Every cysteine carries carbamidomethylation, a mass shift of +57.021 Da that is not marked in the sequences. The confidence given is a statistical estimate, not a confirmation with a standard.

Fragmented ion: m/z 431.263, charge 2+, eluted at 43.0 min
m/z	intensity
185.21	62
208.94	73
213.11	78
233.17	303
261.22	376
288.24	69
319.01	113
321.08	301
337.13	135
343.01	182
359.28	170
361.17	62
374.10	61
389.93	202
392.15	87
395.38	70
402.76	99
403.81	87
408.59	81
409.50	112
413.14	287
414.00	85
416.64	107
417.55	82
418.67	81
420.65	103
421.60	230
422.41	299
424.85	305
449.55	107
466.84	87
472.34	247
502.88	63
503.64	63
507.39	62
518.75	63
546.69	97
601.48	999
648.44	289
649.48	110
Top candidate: LFEIALR, about even, 55%; alternatively FLELALR, less likely, 30%
More than one sequence is compatible with the scan.
What each peak is for the first candidate: a2 = 233.17, b2 = 261.22, y2 = 288.24, y3 = 359.28, precursor-H2O 2+ = 422.41, y4 = 472.34, y5 = 601.48

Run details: Proteins were subjected to digestion with trypsin. Instrument used: LTQ Orbitrap. MS2 resolution: low (0.5 m/z tolerance).